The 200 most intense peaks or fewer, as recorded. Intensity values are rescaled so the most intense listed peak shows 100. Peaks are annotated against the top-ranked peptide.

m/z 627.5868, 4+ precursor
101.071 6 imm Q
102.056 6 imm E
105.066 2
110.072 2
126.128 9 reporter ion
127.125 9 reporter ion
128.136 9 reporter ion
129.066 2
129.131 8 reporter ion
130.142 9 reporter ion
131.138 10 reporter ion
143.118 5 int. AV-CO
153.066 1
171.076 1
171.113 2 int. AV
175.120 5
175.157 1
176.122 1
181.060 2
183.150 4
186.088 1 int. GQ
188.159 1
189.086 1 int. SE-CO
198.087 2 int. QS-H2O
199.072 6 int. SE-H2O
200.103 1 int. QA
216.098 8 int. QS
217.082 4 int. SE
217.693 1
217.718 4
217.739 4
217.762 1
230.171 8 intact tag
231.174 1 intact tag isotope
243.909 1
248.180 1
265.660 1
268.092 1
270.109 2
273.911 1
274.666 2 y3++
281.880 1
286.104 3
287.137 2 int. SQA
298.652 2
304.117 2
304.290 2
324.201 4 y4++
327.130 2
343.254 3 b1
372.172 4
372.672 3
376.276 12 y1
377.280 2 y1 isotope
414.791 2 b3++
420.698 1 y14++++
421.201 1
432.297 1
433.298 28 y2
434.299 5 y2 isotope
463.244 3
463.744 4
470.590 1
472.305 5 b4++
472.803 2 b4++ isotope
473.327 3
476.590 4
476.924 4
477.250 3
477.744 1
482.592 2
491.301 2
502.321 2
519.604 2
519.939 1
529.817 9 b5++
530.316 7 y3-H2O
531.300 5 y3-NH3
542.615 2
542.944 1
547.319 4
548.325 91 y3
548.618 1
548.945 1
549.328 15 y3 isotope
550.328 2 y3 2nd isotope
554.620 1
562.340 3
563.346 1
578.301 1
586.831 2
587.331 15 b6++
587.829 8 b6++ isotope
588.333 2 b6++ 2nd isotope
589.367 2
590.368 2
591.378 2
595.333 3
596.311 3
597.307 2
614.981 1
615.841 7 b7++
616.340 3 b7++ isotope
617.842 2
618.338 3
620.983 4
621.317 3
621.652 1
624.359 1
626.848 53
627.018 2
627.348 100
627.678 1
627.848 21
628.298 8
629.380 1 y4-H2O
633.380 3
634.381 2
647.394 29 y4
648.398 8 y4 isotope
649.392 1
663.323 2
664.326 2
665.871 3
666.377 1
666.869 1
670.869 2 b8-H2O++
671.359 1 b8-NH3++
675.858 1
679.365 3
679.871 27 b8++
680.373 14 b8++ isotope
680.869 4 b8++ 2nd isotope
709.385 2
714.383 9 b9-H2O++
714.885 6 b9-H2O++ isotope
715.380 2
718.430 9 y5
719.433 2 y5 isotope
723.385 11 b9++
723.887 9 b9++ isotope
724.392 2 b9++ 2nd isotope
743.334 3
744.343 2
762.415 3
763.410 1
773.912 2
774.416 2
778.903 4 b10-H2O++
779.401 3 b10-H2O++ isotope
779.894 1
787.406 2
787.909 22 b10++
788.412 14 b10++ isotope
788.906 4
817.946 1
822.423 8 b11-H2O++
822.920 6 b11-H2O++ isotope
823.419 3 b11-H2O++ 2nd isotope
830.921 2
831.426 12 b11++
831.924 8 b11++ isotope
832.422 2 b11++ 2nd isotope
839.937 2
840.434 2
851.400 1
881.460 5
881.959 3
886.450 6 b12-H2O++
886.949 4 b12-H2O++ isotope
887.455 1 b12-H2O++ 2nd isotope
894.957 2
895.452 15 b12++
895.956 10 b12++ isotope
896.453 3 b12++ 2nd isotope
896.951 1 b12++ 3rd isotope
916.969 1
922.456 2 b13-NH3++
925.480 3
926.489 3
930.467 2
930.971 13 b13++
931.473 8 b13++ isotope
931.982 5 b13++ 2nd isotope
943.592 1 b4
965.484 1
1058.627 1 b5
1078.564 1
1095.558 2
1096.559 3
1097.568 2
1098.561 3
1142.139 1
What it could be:
1. (+229.16)-IQK(+229.16)DDDGQSESQAVN(+0.98)GK(+229.16) 0.99
Formula: C96[13C]12H178N25[15N]3O39
Calculated monoisotopic mass: 2506.3120 Da
Mass error: +2.4 ppm
Intensity explained: 61%
Bonds covered: 15 of 16
Protein's organism: Rattus norvegicus
Precursor neutral mass: 2506.318 Da
Residues whose order the peaks leave open: Q2-K3

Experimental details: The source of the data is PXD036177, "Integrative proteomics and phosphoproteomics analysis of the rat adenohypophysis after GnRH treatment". This sample is of Rattus norvegicus origin. Adenohypophysis lysed in 8 M urea, reduced, alkylated, trypsin digested, TMT labelled, high-pH reverse-phase fractionated, IMAC phosphopeptide enrichment; EASY-nLC 1200 nanoLC coupled to Q Exactive HF-X, DDA, MaxQuant. Conditions of this sample: material: adenohypophysis; multiplexed conditions: negative control and GnRH (gonadorelin) treated. The digestion used trypsin. Fragmentation method: HCD.